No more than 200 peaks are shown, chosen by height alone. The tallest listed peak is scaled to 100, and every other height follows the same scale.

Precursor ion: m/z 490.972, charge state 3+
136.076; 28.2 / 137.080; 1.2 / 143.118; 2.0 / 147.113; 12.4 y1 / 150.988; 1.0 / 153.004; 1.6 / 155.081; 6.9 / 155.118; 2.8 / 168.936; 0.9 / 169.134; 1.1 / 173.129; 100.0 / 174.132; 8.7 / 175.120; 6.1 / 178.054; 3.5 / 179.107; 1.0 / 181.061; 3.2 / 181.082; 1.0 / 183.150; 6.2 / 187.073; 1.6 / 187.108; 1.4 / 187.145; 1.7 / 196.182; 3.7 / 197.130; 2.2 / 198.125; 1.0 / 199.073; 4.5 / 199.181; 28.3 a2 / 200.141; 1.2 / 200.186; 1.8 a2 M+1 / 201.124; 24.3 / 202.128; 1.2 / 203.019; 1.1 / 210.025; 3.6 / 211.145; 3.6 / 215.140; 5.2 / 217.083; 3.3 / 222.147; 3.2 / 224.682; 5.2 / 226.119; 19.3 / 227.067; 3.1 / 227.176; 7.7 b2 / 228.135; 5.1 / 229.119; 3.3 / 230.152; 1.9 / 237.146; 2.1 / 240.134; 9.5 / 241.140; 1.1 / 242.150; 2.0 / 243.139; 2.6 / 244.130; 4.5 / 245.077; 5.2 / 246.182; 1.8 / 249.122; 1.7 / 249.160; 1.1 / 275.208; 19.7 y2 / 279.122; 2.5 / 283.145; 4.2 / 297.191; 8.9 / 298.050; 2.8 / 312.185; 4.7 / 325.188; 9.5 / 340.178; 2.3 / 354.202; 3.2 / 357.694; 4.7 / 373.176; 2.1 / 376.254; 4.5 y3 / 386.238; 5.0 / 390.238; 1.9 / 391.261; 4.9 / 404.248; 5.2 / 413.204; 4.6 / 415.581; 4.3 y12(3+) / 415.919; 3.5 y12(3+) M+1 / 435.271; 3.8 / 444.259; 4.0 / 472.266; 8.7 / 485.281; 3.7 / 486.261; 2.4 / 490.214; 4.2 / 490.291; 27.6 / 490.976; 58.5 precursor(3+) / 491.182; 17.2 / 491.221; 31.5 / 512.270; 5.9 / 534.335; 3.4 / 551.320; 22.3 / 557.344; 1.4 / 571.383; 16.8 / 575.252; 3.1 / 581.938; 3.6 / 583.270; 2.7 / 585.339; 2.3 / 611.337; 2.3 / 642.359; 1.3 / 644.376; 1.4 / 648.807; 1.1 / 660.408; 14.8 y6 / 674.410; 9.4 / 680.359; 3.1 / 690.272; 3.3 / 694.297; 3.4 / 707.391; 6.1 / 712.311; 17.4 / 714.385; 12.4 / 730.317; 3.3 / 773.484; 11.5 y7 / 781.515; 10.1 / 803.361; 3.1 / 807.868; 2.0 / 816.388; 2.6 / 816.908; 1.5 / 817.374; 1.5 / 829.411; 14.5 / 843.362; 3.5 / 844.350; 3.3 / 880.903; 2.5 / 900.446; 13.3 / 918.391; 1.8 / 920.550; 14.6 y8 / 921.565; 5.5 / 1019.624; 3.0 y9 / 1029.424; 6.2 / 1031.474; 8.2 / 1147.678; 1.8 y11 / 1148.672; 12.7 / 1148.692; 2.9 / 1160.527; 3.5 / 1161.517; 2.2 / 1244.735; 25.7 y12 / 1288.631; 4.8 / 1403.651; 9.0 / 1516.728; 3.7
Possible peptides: {"LLPGAVFLGNITKK": "99%"}
Modified residues: none
Monoisotopic mass: 1469.8970 Da
Share of listed intensity explained: 23%
Cleavages seen: 9 of 13
From protein: rRNA biogenesis protein RRP5 (RRP5, Q05022)
Order not fixed by the main ion series: G4-A5, G9-I11

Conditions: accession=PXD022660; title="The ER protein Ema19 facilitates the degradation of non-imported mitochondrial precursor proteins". Species listed for the study: Chlamydomonas reinhardtii and Saccharomyces cerevisiae. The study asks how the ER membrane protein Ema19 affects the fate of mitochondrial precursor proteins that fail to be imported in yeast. Conditions of this sample: material: cell lysate; medium: full medium with 2% glucose; extract: GFP-Trap co-immunoprecipitation, on-bead tryptic digest. The proteins were cleaved with trypsin. Acquisition instrument: Q Exactive HF. Fragment m/z values are singly charged equivalents where a charge could be assigned, and as recorded otherwise.